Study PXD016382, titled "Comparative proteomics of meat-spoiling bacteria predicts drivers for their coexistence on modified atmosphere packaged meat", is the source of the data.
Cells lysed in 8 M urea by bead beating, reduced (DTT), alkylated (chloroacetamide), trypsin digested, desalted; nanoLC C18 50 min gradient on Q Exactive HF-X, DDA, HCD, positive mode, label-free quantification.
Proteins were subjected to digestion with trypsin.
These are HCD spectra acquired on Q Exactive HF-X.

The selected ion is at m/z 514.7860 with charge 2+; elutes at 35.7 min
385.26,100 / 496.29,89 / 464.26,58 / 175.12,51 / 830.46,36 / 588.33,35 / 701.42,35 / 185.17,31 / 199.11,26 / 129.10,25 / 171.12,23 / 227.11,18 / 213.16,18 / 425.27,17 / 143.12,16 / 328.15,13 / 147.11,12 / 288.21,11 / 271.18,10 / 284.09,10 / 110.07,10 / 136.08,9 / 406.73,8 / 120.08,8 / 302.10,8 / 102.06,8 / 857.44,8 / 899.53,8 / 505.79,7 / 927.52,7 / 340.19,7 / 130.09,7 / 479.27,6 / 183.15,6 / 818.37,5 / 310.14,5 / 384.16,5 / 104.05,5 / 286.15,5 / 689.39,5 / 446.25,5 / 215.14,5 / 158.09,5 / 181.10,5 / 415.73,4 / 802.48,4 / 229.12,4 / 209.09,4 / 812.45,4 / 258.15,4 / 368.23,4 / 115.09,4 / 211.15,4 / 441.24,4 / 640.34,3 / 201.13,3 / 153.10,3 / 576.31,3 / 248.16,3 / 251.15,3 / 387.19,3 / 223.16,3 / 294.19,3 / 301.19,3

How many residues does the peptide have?
Peptide length = 8 residues.

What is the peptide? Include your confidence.
TPELYHIR
Posterior probability: 0.99

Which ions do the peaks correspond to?
102.06: immonium E, 110.07: immonium H, 136.08: immonium Y, 158.09: y1-NH3, 171.12: a2, 175.12: y1, 181.10: b2-H2O, 199.11: b2, 209.09: internal PE-H2O, 223.16: internal HI-CO, 227.11: internal PE, 251.15: internal HI, 271.18: y2-NH3, 286.15: y4-NH3++, 288.21: y2, 310.14: b3-H2O, 328.15: b3, 340.19: internal PEL, 406.73: y6-H2O++, 415.73: y6++, 425.27: y3, 441.24: b4, 464.26: y7++, 588.33: y4, 701.42: y5, 812.45: y6-H2O, 830.46: y6, 927.52: y7

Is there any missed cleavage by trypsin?
Zero missed sites.

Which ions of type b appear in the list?
b2, b3 and b4.

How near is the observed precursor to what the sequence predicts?
Calc. m/z 514.7798, error +12.0 ppm.

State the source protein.
Peptidyl-prolyl cis-trans isomerase (CKN69_07585, A0A5F0N0Q0, Carnobacterium divergens), residues 153 to 160 (shared; other genes: 1).